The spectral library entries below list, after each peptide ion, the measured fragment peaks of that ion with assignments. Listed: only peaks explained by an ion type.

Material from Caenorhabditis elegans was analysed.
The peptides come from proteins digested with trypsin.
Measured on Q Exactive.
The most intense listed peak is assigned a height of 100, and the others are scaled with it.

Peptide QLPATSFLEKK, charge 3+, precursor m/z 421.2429
120.081	100	Imm-F
129.102	77	y1-H2O
141.102	25	int(PA-CO)
147.113	43	y1
169.097	25	int(PA)
214.155	44	a2
224.139	25	b2-H2O
240.133	11	int(EK-H2O)
243.135	8	int(LE)
258.145	3	int(EK)
270.144	8	int(PAT)
275.208	25	y2
332.705	9	y5^2+
340.862	31	y9^3+
386.238	12	y3-H2O
392.230	9	b4-H2O
404.249	9	y3
415.238	7	p-H2O^3+
462.264	7	y8^2+
501.788	10	y9-H2O^2+
510.789	38	y9^2+
517.335	24	y4
580.308	7	b6-H2O
664.401	14	y5
751.435	14	y6
852.483	17	y7
905.501	2	y8-H2O
923.518	15	y8
Confidence in the match: almost certain

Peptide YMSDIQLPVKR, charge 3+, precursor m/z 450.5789
101.071	24	Imm-Q
104.053	14	Imm-M
136.076	100	Imm-Y
175.119	31	y1
250.171	8	y4^2+
267.116	43	a2
316.150	8	int(SDI)
334.107	6	int(MSD)
339.203	8	int(QLP)
370.742	3	y6^2+
427.284	12	y7^2+
444.208	7	int(SDIQ)
482.306	3	y4-NH3
484.797	5	y8^2+
499.335	59	y4
528.314	25	y9^2+
593.832	7	y10^2+
612.419	31	y5
723.451	5	y6-NH3
740.476	30	y6
853.557	5	y7
968.587	2	y8
Confidence in the match: almost certain

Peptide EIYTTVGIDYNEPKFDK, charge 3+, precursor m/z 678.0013
147.112	19	y1
215.139	100	a2
243.134	30	b2
388.185	8	b3-H2O
409.208	24	y3
488.252	5	int(PKFD)
520.754	9	y8^2+
578.266	15	y9^2+
634.356	58	y5
663.327	53	y11^2+
763.382	23	y13^2+
877.443	8	y7
1040.497	19	y8
1155.533	46	y9
1268.608	8	y10
1308.606	7	y11-NH3
1325.630	40	y11
1424.721	7	y12
Confidence in the match: almost certain

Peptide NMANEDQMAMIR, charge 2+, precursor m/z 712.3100
175.119	77	y1
218.096	67	a2
246.089	100	b2
288.203	15	y2
317.126	54	b3
419.242	22	y3
749.380	31	y6
864.410	65	y7
993.458	31	y8
1107.496	99	y9
1178.528	79	y10
Confidence in the match: almost certain

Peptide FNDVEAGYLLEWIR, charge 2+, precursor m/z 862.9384
120.081	79	Imm-F
136.076	12	Imm-Y
175.119	21	y1
230.076	11	int(ND)
243.135	9	int(LE)
262.118	45	b2
288.201	14	y2
329.144	13	int(NDV)
344.144	8	int(DVE)
360.120	12	b3-NH3
377.146	100	b3
474.279	18	y3
716.407	35	y5
829.488	16	y6
830.492	16	y6 iso1
992.549	38	y7
1009.470	15	b9
1049.589	66	y8
1120.621	93	y9
1249.669	83	y10
Confidence in the match: almost certain